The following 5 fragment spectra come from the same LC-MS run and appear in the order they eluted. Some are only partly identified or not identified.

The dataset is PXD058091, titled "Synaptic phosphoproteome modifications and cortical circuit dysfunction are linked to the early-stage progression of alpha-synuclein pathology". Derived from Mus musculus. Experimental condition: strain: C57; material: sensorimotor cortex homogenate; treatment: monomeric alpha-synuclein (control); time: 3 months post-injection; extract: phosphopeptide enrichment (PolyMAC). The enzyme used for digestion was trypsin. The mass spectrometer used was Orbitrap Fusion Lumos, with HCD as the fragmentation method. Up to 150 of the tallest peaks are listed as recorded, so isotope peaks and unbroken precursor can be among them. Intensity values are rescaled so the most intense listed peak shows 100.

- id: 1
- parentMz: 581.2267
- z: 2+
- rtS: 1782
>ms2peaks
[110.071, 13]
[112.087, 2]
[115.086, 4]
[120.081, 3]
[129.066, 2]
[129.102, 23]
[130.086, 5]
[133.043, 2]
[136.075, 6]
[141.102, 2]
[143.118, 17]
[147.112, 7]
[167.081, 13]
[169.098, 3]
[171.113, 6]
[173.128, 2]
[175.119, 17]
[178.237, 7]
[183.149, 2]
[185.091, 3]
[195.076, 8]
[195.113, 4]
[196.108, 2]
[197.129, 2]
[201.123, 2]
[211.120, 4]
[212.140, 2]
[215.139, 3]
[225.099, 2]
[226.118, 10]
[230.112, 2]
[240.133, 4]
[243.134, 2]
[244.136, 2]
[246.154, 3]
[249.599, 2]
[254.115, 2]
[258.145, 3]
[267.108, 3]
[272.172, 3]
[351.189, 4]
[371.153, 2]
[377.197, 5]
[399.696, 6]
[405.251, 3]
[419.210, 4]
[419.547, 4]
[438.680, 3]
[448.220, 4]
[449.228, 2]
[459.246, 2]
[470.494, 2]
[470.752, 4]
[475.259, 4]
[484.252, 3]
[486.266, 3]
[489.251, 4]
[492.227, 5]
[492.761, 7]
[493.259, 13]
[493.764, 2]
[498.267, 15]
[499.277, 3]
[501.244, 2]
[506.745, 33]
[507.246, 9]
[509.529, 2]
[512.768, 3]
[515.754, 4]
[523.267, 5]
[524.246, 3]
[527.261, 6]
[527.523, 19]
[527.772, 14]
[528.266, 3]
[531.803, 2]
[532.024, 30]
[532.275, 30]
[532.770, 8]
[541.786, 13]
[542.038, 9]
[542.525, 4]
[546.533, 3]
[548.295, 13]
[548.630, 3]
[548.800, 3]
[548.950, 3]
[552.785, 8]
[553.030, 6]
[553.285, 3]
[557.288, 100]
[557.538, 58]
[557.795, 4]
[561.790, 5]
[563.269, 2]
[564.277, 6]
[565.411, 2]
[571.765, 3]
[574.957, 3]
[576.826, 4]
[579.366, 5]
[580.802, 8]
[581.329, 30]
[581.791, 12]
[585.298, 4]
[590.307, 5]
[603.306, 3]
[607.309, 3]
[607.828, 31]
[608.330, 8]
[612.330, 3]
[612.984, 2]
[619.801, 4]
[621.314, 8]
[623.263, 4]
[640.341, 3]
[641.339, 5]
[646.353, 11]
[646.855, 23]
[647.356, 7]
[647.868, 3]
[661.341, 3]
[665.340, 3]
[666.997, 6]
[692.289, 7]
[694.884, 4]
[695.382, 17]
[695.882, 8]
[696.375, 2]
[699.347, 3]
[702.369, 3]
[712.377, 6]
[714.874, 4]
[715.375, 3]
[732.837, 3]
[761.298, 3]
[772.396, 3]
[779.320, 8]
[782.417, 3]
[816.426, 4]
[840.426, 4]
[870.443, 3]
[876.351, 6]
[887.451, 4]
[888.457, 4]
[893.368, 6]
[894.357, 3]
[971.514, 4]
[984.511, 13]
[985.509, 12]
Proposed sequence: GLNSS[Phospho]MDMAR, probability 60% or GLNS[Phospho]SMDMAR, probability 30%
The fragments leave the site open.
Organism: Mus musculus
Peak identities for the first candidate: 112.087 [imm. R-NH3] | 143.118 [a2] | 171.113 [b2] | 175.119 [y1] | 246.154 [y2] | 377.197 [y3] | 492.227 [y4] | 623.263 [y5] | 692.289 [y6-H3PO4] | 779.320 [y7-H3PO4]

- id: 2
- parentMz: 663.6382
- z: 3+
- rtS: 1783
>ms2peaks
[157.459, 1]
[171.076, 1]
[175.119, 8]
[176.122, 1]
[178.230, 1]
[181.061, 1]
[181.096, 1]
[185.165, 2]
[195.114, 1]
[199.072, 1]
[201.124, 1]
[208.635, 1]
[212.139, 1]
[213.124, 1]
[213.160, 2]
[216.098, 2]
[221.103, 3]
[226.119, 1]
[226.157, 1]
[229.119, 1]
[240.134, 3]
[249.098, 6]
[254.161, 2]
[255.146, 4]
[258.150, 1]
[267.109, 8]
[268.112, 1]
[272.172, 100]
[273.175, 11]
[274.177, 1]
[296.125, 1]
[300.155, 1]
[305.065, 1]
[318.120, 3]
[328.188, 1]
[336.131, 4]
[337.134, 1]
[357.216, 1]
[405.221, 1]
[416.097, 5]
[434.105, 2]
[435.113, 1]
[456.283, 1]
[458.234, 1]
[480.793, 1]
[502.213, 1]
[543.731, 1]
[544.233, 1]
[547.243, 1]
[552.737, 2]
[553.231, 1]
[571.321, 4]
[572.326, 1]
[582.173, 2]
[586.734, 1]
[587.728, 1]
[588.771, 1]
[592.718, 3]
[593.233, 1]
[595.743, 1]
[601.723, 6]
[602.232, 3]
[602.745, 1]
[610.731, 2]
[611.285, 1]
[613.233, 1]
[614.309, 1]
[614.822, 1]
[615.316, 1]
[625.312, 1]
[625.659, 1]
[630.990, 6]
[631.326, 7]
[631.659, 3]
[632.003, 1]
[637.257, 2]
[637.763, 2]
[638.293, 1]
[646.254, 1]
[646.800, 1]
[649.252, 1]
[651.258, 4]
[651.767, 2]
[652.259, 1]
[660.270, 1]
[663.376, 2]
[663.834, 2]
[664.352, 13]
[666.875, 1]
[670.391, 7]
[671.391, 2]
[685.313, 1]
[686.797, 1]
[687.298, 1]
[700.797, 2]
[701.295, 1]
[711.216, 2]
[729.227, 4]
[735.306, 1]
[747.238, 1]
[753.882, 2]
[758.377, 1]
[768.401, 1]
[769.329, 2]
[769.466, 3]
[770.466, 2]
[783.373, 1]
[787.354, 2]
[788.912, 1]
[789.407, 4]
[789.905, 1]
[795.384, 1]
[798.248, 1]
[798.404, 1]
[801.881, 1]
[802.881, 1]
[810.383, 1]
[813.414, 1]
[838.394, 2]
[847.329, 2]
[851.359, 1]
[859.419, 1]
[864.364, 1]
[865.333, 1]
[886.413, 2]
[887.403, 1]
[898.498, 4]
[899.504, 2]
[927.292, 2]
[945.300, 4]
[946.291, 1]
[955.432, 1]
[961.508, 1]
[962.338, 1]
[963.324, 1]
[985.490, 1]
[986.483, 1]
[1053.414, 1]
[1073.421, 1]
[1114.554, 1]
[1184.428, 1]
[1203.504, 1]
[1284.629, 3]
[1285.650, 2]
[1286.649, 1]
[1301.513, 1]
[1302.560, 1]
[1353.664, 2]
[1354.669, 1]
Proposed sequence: EHS[Phospho]PSESEKEVVIADPR, probability 99%
Organism: Mus musculus
Peak identities: 175.119 [y1] | 176.122 [y1 isotope] | 185.165 [int. VI-CO] | 201.124 [int. EV-CO] | 213.160 [int. VI] | 229.119 [int. EV] | 249.098 [b2-H2O] | 254.161 [y2-H2O] | 255.146 [y2-NH3] | 267.109 [b2] | 268.112 [b2 isotope] | 272.172 [y2] | 273.175 [y2 isotope] | 274.177 [y2 2nd isotope] | 300.155 [int. IAD] | 305.065 [int. HS[Phospho]] | 328.188 [int. EVV] | 336.131 [b3-H3PO4] | 337.134 [b3-H3PO4 isotope] | 357.216 [int. KEV] | 416.097 [b3-H2O] | 434.105 [b3] | 456.283 [int. KEVV] | 458.234 [y4] | 571.321 [y5] | 572.326 [y5 isotope] | 601.723 [b10-H2O^2+] | 610.731 [b10^2+] | 611.285 [b11-H3PO4^2+] | 630.990 [precursor-H3PO4^3+] | 631.326 [precursor-H3PO4^3+ isotope] | 631.659 [precursor-H3PO4^3+ 2nd isotope] | 649.252 [b6-H3PO4] | 651.258 [b11-H2O^2+] | 660.270 [b11^2+] | 670.391 [y6] | 671.391 [y6 isotope] | 700.797 [b12-H2O^2+] | 701.295 [b12-H2O^2+ isotope] | 729.227 [b6-H2O] | 747.238 [b6] | 769.466 [y7] | 770.466 [y7 isotope] | 810.383 [b15-H3PO4^2+] | 865.333 [b8-H3PO4] | 898.498 [y8] | 899.504 [y8 isotope] | 945.300 [b8-H2O] | 963.324 [b8] | 1301.513 [b11-H2O]

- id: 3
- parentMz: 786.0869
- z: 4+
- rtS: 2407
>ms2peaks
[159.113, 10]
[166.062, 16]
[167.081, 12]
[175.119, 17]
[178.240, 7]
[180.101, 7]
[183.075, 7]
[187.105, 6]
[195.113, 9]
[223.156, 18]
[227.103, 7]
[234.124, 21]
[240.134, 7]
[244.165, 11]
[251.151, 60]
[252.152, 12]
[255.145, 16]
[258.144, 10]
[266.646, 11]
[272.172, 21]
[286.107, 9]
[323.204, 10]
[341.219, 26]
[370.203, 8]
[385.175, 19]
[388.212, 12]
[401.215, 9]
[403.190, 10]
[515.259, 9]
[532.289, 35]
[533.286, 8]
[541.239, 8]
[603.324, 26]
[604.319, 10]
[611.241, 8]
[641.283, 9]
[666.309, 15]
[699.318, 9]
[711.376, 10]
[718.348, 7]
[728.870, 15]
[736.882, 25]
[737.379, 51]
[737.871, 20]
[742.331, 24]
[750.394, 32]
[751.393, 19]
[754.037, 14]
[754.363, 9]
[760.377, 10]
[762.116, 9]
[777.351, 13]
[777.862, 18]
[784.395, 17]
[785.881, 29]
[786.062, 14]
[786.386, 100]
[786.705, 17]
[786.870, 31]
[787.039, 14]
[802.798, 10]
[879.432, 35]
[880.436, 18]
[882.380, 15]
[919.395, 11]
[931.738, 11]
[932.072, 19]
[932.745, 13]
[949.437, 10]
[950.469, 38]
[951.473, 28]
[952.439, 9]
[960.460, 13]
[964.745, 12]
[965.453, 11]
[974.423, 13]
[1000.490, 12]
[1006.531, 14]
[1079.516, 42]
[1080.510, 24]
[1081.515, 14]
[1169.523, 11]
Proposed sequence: LHHYDERSDGESDS[Phospho]PEKEAEFAPYPR, probability 60% or LHHYDERSDGES[Phospho]DSPEKEAEFAPYPR, probability 25% or LHHYDERS[Phospho]DGESDSPEKEAEFAPYPR, probability 15%
The fragments leave the site open.
Organism: Mus musculus
Peak identities for the first candidate: 175.119 [y1] | 223.156 [a2] | 227.103 [int. PE] | 240.134 [int. EK-H2O] | 251.151 [b2] | 252.152 [b2 isotope] | 255.145 [y2-NH3] | 258.144 [int. EK] | 266.646 [y4^2+] | 272.172 [y2] | 370.203 [b3-H2O] | 385.175 [b9^3+] | 388.212 [b3] | 515.259 [y4-NH3] | 532.289 [y4] | 603.324 [y5] | 604.319 [y10^2+] | 666.309 [b5] | 750.394 [y6] | 751.393 [y6 isotope] | 879.432 [y7] | 880.436 [y7 isotope] | 950.469 [y8] | 951.473 [y8 isotope] | 1079.516 [y9]

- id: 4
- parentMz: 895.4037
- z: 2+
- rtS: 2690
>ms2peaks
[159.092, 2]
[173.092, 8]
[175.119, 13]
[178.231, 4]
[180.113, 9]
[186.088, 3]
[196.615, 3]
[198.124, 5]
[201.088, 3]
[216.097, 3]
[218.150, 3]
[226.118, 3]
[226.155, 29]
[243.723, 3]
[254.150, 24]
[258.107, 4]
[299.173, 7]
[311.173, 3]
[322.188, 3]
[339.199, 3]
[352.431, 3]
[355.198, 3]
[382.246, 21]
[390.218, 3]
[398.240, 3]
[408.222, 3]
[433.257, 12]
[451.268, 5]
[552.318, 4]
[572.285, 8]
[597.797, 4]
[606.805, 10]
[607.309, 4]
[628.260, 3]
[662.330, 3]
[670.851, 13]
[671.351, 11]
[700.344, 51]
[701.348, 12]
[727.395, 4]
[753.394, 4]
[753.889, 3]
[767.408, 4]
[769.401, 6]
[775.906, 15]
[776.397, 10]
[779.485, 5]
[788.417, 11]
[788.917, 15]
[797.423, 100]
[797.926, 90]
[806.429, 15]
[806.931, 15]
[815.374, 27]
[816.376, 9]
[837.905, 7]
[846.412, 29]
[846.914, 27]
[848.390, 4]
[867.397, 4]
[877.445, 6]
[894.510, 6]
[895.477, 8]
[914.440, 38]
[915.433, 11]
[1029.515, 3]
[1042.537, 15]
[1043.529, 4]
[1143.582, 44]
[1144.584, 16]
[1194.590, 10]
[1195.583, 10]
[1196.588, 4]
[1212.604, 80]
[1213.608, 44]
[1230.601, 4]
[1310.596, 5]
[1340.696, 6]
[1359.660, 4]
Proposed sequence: AS[Phospho]IKS[Phospho]TKVDGASYFR, probability 95%
Organism: Mus musculus
Peak identities: 175.119 [y1] | 216.097 [int. GAS] | 254.150 [b3-H3PO4] | 322.188 [y2] | 382.246 [b4-H3PO4] | 572.285 [y4] | 606.805 [y11-H3PO4^2+] | 607.309 [y11-H3PO4^2+ isotope] | 670.851 [y12-H3PO4^2+] | 671.351 [y12-H3PO4^2+ isotope] | 700.344 [y6] | 701.348 [y6 isotope] | 727.395 [y13-H3PO4^2+] | 815.374 [y7] | 816.376 [y7 isotope] | 846.412 [precursor-H3PO4^2+] | 846.914 [precursor-H3PO4^2+ isotope] | 914.440 [y8] | 1042.537 [y9] | 1143.582 [y10] | 1144.584 [y10 isotope] | 1212.604 [y11-H3PO4] | 1213.608 [y11-H3PO4 isotope] | 1310.596 [y11] | 1340.696 [y12-H3PO4]

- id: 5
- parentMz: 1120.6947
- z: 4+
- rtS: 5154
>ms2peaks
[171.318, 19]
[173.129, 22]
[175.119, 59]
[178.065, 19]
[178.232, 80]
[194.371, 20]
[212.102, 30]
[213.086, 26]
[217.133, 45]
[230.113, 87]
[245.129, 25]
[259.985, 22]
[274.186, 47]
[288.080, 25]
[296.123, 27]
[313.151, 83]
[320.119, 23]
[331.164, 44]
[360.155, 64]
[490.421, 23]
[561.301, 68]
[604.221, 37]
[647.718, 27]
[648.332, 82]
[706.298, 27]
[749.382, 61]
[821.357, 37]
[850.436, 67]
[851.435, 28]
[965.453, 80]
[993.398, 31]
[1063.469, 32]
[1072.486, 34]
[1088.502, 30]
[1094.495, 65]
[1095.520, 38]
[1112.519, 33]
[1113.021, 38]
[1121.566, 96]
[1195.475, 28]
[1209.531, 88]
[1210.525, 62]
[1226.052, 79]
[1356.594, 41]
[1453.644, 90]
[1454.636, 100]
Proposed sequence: TQTYPTDWS[Phospho]DDESNNPFSSTDANGDSNPFDEDTTSGTEVR, probability 15% or TQTYPTDWSDDES[Phospho]NNPFSSTDANGDSNPFDEDTTSGTEVR, probability 15% or TQTYPTDWSDDESNNPFS[Phospho]STDANGDSNPFDEDTTSGTEVR, probability 15% or TQTYPTDWSDDESNNPFSS[Phospho]TDANGDSNPFDEDTTSGTEVR, probability 15% or none of these, probability 40%
The fragments leave the site open.
Peak identities for the first candidate: 175.119 [y1] | 212.102 [b2-H2O] | 213.086 [b2-NH3] | 217.133 [int. PF-CO] | 230.113 [b2] | 245.129 [int. PF] | 274.186 [y2] | 313.151 [b3-H2O] | 331.164 [b3] | 360.155 [int. PFD] | 561.301 [y5] | 648.332 [y6] | 749.382 [y7] | 850.436 [y8] | 851.435 [y8 isotope] | 965.453 [y9] | 1094.495 [y10] | 1209.531 [y11] | 1210.525 [y11 isotope] | 1356.594 [y12] | 1453.644 [y13] | 1454.636 [y13 isotope]